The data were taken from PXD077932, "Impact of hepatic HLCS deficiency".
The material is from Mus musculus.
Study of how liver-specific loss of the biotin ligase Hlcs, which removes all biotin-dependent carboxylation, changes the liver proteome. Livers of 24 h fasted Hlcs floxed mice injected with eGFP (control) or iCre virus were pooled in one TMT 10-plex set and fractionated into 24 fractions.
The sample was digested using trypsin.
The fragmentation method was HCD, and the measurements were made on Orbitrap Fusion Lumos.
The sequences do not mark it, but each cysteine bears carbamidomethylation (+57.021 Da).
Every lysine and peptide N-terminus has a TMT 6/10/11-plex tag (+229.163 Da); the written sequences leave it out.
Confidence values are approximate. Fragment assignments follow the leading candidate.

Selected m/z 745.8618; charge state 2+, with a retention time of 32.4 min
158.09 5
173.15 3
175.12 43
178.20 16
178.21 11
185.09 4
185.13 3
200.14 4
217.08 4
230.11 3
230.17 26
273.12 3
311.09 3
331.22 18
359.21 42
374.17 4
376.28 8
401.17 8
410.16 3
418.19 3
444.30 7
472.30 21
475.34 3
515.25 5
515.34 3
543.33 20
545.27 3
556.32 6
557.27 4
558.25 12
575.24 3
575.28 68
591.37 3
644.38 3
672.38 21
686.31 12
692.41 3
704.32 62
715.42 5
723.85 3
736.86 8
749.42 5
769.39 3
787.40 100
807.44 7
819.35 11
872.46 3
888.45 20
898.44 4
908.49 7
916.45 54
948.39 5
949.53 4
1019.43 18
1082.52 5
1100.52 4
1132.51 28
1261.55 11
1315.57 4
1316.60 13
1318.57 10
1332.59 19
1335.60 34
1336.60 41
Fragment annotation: 787.40 is b5, 575.28 is y5, 704.32 is y6, 916.45 is b6, 175.12 is y1, 359.21 is b1, 1132.51 is y10, 230.17 is intact tag, 672.38 is b4, 472.30 is b2, 543.33 is b3, 888.45 is a6, 331.22 is a1, 1019.43 is y9, 1316.60 is b10, 686.31 is y6-H2O, 558.25 is y5-NH3, 819.35 is y7, 401.17 is internal PSTD, 736.86 is p-H2O^2, 444.30 is a2, 948.39 is y8, 1082.52 is b8-H2O, 158.09 is y1-NH3, 374.17 is y3-NH3, 557.27 is y5-H2O, 1100.52 is b8, 217.08 is internal TD, 898.44 is b6-H2O, 185.09 is internal PS, 273.12 is y2-NH3, 515.34 is a3, 769.39 is b5-H2O, 644.38 is a4, 185.13 is internal LA
Peptide candidates: {"ELAEDEPSTDR": 0.99}
Elemental formula: C58[13C]4H100N15[15N]O26
Share of listed intensity explained: 74%
Backbone bonds with an ion: 8 of 10
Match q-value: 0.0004